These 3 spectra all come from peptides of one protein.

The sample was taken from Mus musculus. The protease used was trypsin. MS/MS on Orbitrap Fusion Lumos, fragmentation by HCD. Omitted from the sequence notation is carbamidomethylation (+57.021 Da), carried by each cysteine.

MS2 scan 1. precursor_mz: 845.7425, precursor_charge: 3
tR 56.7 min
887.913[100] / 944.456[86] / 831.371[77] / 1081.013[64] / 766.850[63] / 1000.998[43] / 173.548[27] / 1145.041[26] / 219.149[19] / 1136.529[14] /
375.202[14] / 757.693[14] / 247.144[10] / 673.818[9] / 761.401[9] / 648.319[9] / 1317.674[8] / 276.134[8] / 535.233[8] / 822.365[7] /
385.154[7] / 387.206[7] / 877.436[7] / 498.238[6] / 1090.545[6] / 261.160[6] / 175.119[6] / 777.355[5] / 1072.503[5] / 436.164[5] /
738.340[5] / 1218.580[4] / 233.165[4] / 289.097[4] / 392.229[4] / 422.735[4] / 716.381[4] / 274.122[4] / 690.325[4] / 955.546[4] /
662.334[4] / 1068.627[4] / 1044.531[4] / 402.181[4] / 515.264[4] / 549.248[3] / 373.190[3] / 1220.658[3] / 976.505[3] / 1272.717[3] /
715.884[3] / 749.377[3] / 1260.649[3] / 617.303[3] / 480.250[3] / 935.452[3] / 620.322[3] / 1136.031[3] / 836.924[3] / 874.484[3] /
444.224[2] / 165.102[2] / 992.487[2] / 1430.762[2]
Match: VFQCLLIEGENSGEDALREAER (99%)
Fragment assignments:
887.913	y16++
944.456	y17++
831.371	y15++
1081.013	b19++
766.850	y14++
1000.998	y18++
1145.041	y20++
219.149	a2
1136.529	y20-NH3++
375.202	b3
247.144	b2
673.818	y12++
761.401	b6
648.319	b5
276.134	int. FQ
535.233	b4
822.365	y15-H2O++
387.206	int. CLL
175.119	y1
1072.503	b19-NH3++
436.164	int. FQC
738.340	y13++
1218.580	y21++
289.097	int. QC
422.735	y7++
274.122	int. CL
402.181	int. QCL
515.264	int. QCLL
549.248	int. FQCL
480.250	y8++
935.452	y17-H2O++
620.322	a5
1136.031	y20-H2O++
874.484	b7
992.487	y18-NH3++
Probable co-eluting peptide: LFIGGLNVQTSESGLR, 2+, precursor 845.96. Ions: b2 261.160, y7 749.377, y8 877.436, y9 976.505, y10 1090.545, y12 1260.649, y13 1317.674, y14 1430.762

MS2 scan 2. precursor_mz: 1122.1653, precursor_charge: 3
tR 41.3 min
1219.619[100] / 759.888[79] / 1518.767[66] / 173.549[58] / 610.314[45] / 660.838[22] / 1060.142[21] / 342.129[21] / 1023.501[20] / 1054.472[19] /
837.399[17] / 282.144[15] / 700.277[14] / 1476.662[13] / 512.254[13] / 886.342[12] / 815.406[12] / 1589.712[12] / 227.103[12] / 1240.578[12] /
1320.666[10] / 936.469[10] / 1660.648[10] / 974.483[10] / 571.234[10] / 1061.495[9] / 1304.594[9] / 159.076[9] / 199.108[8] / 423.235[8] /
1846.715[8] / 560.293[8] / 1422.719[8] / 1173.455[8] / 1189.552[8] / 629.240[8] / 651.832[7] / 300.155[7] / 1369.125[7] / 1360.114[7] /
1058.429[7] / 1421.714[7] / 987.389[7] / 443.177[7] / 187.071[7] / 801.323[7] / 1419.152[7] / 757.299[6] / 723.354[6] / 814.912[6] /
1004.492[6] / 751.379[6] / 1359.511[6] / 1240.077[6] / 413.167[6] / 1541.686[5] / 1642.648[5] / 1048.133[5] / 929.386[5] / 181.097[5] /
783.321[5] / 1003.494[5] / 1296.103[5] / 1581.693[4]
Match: GEPEDTQETQEDGNSTQPTTPVSVNYHFTR (99%)
Fragment assignments:
1219.619	y10
759.888	y13++
1518.767	y13
610.314	y10++
660.838	y11++
1060.142	y28+++
342.129	int. PED
1023.501	y8
837.399	y6
282.144	int. PTT-H2O
700.277	int. PEDTQE
1476.662	y26++
512.254	y8++
886.342	b8
815.406	y14-NH3++
1589.712	y28++
227.103	int. EP
1240.578	y22++ isotope
1320.666	y11
936.469	y7
571.234	int. PEDTQ
1304.594	y23++
159.076	a2
199.108	int. PT
423.235	y3
1846.715	b17
560.293	y4
1422.719	y12 isotope
1189.552	y21++
629.240	b6
651.832	y11-H2O++
300.155	int. PTT
1360.114	y24-NH3++
1421.714	y12
987.389	b9
443.177	int. PEDT
187.071	b2
1419.152	y25++
757.299	b7
723.354	y5
814.912	y14-H2O++
751.379	y13-NH3++
1359.511	b12
1240.077	y22++
413.167	b4
181.097	int. PT-H2O
1003.494	y18++

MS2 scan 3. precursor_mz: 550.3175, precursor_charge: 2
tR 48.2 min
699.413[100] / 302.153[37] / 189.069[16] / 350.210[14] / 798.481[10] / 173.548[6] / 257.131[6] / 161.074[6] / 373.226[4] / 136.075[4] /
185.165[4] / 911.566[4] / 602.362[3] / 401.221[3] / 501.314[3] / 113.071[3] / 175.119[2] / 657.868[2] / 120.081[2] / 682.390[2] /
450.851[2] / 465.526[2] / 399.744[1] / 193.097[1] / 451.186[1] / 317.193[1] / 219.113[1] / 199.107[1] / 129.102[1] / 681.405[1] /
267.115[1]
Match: GMLVPTALAAR (99%)
Fragment assignments:
699.413	y7
302.153	b3
189.069	b2
350.210	y7++
798.481	y8
161.074	a2
373.226	a4
911.566	y9
602.362	y6
401.221	b4
501.314	y5
175.119	y1
682.390	y7-NH3
399.744	y8++
317.193	y3
199.107	int. PT
681.405	y7-H2O

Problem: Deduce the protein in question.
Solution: S-adenosylmethionine-dependent nucleotide dehydratase RSAD2 (Rsad2, Q8CBB9).

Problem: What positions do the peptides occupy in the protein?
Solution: GMLVPTALAAR (2-12), GEPEDTQETQEDGNSTQPTTPVSVNYHFTR (53-82), VFQCLLIEGENSGEDALREAER (248-269).

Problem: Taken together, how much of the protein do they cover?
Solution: The coverage comes to 63 of 362 residues, or 17%.